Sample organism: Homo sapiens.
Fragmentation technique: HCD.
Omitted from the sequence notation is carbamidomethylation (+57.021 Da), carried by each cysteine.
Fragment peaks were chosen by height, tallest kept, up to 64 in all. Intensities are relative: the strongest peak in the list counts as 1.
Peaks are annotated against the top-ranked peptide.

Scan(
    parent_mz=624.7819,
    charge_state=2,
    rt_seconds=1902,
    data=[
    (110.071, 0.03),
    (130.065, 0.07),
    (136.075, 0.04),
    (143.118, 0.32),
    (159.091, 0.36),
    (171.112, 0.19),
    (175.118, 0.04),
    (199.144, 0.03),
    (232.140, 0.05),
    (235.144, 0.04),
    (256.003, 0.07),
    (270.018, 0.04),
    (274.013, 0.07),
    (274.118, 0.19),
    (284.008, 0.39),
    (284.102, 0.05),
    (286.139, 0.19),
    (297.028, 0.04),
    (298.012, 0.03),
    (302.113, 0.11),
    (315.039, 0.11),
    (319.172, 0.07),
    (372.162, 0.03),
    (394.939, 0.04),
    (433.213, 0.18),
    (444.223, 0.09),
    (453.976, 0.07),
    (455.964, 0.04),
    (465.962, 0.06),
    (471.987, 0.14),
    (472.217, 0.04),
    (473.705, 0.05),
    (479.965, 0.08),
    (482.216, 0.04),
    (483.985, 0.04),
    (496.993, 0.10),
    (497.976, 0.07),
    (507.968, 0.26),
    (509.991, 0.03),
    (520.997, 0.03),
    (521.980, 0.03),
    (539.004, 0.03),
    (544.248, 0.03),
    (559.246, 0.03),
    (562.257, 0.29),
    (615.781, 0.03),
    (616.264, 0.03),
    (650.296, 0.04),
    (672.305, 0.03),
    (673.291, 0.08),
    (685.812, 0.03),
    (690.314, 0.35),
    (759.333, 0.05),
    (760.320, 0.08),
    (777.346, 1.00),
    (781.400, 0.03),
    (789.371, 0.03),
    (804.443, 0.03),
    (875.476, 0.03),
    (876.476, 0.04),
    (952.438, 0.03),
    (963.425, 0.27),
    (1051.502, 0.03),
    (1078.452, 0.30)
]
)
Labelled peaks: 143.118 = a(2), 159.091 = imm. W, 171.112 = b(2), 175.118 = y(1), 232.140 = y(2), 274.118 = internal WS, 286.139 = b(3), 302.113 = internal DW, 319.172 = y(3), 433.213 = y(4), 444.223 = a(4), 472.217 = b(4), 473.705 = y(8)-NH3^2, 482.216 = y(8)^2, 544.248 = y(5)-H2O, 559.246 = b(5), 562.257 = y(5), 615.781 = precursor-H2O^2, 616.264 = precursor-NH3^2, 672.305 = y(6)-H2O, 673.291 = y(6)-NH3, 690.314 = y(6), 759.333 = y(7)-H2O, 760.320 = y(7)-NH3, 777.346 = y(7), 963.425 = y(8), 1078.452 = y(9)
Sequence: GLDWSQENSGR (confident)
PTMs: none
Formula: C51H77N17O20
Calculated mass: 1247.5531 Da
Mass error: -3.1 ppm
Explained intensity: 66%
Backbone bonds with an ion: 9 of 10
Protein match: Probable inactive serine protease 37 (PRSS37, A4D1T9)
Precursor neutral mass: 1247.549 Da